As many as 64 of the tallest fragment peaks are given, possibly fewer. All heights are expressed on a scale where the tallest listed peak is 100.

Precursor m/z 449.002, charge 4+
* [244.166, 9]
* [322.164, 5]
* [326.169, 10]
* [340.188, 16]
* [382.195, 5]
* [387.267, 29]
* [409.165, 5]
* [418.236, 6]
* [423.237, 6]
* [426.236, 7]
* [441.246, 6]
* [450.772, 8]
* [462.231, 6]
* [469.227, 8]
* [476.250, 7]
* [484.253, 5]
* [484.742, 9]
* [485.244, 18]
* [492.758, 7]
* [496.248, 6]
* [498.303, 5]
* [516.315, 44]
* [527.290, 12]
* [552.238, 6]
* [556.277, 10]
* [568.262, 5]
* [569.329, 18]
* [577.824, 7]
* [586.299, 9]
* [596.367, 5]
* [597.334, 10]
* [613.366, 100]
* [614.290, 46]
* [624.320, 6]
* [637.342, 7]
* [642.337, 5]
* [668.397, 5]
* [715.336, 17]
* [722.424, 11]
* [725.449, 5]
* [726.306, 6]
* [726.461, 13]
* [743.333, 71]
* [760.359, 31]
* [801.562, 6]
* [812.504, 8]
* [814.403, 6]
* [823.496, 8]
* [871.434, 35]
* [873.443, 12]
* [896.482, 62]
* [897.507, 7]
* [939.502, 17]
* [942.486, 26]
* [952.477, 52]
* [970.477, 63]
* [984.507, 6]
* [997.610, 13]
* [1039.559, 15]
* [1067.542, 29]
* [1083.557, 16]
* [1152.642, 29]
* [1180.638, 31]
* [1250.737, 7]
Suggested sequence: RQAEEEKVPLPELVR
How sure: confident
Mods: none; Formula: C78H133N23O25; Monoisotopic mass: 1791.9843 Da; Explained intensity: 58%; Backbone bonds with an ion: 9 of 14; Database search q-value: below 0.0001; Organism: Mus musculus; Precursor neutral mass: 1791.979 Da
Ion assignments: 387.267 = y3 | 516.315 = y4 | 613.366 = y5 | 726.461 = y6 | 823.496 = y7 | 485.244 = b4 | 614.290 = b5 | 743.333 = b6 | 871.434 = b7 | 970.477 = b8 | 1067.542 = b9 | 1180.638 = b10 | 498.303 = y4-H2O | 726.306 = b6-NH3 | 952.477 = b8-H2O | 715.336 = a6 | 1039.559 = a9 | 1152.642 = a10 | 340.188 = int LPE

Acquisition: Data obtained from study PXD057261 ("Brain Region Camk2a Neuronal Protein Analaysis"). Source organism: Mus musculus. Camk2a+ excitatory neurons in mice were labelled in vivo with a cell-type-specific BONCAT tool (mutant PheRS expressed under Camk2a-Cre), brain regions were dissected, and labelled nascent proteins were enriched and analysed by LC-MS. These runs compare cortex from a BONCAT transgenic mouse with a wild-type background control to identify labelled neuronal proteins. enzyme=trypsin. For these measurements the instrument was timsTOF Pro.